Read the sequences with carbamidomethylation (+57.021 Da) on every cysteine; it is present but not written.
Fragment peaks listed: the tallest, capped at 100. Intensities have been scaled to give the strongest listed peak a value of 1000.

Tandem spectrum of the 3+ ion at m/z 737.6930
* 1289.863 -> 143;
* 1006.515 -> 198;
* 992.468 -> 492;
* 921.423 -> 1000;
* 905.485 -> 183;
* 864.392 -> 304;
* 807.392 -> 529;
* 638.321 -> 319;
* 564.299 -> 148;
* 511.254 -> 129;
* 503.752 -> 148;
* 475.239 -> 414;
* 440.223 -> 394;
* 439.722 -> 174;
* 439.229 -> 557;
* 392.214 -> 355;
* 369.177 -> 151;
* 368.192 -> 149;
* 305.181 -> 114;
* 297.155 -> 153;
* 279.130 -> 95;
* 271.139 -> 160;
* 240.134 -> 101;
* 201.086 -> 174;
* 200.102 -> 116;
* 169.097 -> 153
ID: GAAPAAGAAPAAEAAAAGGGGETASSAK (good)
Modifications: none | Monoisotopic mass: 2210.0564 Da | Backbone bonds with an ion: 11 of 27 | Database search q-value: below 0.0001
Peak identities: 169.10 -> int(AP), 200.10 -> b3, 201.09 -> int(AE), 240.13 -> int(AAP), 271.14 -> int(AAGA), 297.16 -> b4, 305.18 -> y3, 368.19 -> b5, 369.18 -> int(PAAE), 392.21 -> y4, 439.23 -> b6, 564.30 -> y6, 638.32 -> b9, 807.39 -> y9, 921.42 -> y11, 992.47 -> y12

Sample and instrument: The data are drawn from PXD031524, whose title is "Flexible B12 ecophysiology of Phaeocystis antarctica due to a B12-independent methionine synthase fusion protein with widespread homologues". Sample from Phaeocystis antarctica. The proteins were cleaved with trypsin. The instrument was Q Exactive.